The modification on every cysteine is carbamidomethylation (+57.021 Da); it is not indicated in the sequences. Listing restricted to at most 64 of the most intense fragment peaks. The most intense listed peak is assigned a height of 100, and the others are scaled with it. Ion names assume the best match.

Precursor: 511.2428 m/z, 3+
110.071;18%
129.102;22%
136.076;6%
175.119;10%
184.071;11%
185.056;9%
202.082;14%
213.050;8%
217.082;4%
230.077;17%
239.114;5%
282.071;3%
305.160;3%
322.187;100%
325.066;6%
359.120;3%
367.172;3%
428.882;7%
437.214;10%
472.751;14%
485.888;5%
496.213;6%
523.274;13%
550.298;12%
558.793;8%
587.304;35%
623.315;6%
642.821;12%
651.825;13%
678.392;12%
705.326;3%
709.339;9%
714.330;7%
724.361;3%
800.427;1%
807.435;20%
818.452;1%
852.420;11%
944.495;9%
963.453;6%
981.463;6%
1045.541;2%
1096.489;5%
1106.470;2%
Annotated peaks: 175.119 y1, 322.187 y2, 437.214 y3, 550.298 y4, 678.392 y5, 807.435 y6, 944.495 y7, 472.751 y7^2+, 1045.541 y8, 523.274 y8^2+, 558.793 y9^2+, 587.304 y10^2+, 651.825 y11^2+, 709.339 y12^2+, 230.077 b2, 359.120 b3, 305.160 y2-NH3, 642.821 y11-H2O^2+, 213.050 b2-NH3, 202.082 a2, 239.114 int TH, 367.172 int GATH, 110.071 immonium H
Best hit: NDEGATHEKLDFR
Chance of being right: 99%
Modified residues: none; Elemental formula: C64H98N20O24; Precursor mass error: +0.2 ppm; Share of listed intensity explained: 73%; Bond coverage: 12 of 12; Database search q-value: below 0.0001; From protein: AP-3 complex subunit delta-1 (AP3D1, O14617); Protein positions: 1027-1039; Species: Homo sapiens; Neutral mass: 1530.707 Da; Residues the ladder does not order: none

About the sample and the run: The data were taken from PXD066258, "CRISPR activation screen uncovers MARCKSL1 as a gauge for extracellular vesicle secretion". Species sampled: Homo sapiens. The enzyme used for digestion was trypsin. Fragmentation by HCD.